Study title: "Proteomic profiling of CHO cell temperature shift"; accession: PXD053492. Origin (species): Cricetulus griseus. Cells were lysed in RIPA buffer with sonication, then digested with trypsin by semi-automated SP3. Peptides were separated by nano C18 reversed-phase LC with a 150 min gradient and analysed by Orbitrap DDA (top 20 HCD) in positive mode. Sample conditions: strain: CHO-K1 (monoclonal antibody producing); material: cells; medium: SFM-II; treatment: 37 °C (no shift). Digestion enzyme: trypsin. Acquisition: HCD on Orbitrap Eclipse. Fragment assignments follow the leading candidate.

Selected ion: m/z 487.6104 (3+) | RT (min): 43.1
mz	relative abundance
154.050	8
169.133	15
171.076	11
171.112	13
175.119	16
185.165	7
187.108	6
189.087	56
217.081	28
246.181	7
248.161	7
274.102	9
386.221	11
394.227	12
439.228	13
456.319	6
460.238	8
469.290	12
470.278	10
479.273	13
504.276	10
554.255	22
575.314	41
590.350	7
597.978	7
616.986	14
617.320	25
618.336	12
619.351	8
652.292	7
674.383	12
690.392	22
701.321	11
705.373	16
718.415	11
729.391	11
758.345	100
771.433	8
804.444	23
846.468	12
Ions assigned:
a2: 171.112
y8(2+): 386.221
b8(2+): 394.227
b10-18(2+): 470.278
y5: 504.276
y6: 575.314
b6: 619.351
y7: 674.383
b7: 690.392
y8: 771.433
Rank 1: TPHAVLAPVAASQAK
Est. probability: 0.90
Mods: none | Formula: C65H109N19O19 | Calculated monoisotopic mass: 1459.8147 Da | Error: -3.7 ppm | Explained intensity: 23% | Bond coverage: 5 of 14 | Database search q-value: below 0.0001 | Neutral mass: 1459.809 Da | Order not fixed by the main ion series: T1-L6, A11-K15
Another precursor seems to contribute: SEGFDTYR [z=2] - y1 175.119, b2 217.081, b3 274.102, y3 439.228, y4 554.255, y5 701.321, y6 758.345